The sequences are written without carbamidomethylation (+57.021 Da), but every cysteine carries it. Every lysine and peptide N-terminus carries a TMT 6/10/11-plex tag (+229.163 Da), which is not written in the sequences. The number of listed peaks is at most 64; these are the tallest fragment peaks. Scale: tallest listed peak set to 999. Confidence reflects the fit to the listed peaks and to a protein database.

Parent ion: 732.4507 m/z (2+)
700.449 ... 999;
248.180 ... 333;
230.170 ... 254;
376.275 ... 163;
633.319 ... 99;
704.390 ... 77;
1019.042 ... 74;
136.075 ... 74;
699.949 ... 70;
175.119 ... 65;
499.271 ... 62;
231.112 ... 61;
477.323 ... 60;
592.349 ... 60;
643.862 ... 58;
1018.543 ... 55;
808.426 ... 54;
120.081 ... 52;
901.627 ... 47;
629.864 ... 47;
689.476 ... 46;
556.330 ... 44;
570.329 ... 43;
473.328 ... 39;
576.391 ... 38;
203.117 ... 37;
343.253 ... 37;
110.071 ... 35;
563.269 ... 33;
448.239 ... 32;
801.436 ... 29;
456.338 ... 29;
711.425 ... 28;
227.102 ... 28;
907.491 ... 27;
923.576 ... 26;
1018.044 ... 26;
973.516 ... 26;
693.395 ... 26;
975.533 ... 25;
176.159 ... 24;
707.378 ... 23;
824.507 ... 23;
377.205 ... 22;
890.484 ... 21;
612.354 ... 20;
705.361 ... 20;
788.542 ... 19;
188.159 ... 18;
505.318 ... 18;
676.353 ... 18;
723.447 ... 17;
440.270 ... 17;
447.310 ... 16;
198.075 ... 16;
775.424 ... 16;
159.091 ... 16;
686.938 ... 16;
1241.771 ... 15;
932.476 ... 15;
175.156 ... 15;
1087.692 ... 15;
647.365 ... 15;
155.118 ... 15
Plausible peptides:
1. M(ox)ADLVLVTK	90%
Error: +2.3 ppm; Bond coverage: 8 of 8; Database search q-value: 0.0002; Measured neutral mass: 1462.887 Da; Residues the ladder does not order: none
What each peak is:
700.449 ... 999 "prec-CH4SO++";
248.180 ... 333 "n/a";
230.170 ... 254 "intact tag";
376.275 ... 163 "y1";
633.319 ... 99 "n/a";
704.390 ... 77 "n/a";
1019.042 ... 74 "n/a";
136.075 ... 74 "n/a";
699.949 ... 70 "n/a";
175.119 ... 65 "n/a";
499.271 ... 62 "b3-CH4SO";
231.112 ... 61 "n/a";
477.323 ... 60 "y2";
592.349 ... 60 "n/a";
643.862 ... 58 "n/a";
1018.543 ... 55 "n/a";
808.426 ... 54 "n/a";
120.081 ... 52 "n/a";
901.627 ... 47 "y6";
629.864 ... 47 "n/a";
689.476 ... 46 "y4";
556.330 ... 44 "n/a";
570.329 ... 43 "n/a";
473.328 ... 39 "n/a";
576.391 ... 38 "y3";
203.117 ... 37 "n/a";
343.253 ... 37 "n/a";
110.071 ... 35 "n/a";
563.269 ... 33 "b3";
448.239 ... 32 "b2";
801.436 ... 29 "n/a";
456.338 ... 29 "n/a";
711.425 ... 28 "b5-CH4SO";
227.102 ... 28 "n/a";
907.491 ... 27 "n/a";
923.576 ... 26 "b7-CH4SO";
1018.044 ... 26 "n/a";
973.516 ... 26 "n/a";
693.395 ... 26 "n/a";
975.533 ... 25 "n/a";
176.159 ... 24 "n/a";
707.378 ... 23 "n/a";
824.507 ... 23 "b6-CH4SO";
377.205 ... 22 "b1";
890.484 ... 21 "n/a";
612.354 ... 20 "b4-CH4SO";
705.361 ... 20 "n/a";
788.542 ... 19 "y5";
188.159 ... 18 "n/a";
505.318 ... 18 "n/a";
676.353 ... 18 "b4";
723.447 ... 17 "prec-H2O++";
440.270 ... 17 "n/a";
447.310 ... 16 "n/a";
198.075 ... 16 "n/a";
775.424 ... 16 "b5";
159.091 ... 16 "n/a";
686.938 ... 16 "n/a";
1241.771 ... 15 "n/a";
932.476 ... 15 "n/a";
175.156 ... 15 "n/a";
1087.692 ... 15 "y8";
647.365 ... 15 "n/a";
155.118 ... 15 "n/a"

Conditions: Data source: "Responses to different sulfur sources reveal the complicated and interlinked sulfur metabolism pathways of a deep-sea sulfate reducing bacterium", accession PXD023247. The analysed material came from Oceanidesulfovibrio marinus. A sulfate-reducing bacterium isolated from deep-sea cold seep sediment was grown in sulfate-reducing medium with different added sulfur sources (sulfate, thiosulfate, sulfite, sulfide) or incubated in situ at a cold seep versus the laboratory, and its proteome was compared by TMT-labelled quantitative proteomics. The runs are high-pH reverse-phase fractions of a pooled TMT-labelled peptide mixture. Recorded for this sample: run type: fraction series; strain: CS1; material: cells. Digestion enzyme: trypsin. MS/MS on Q Exactive Plus, fragmentation by HCD.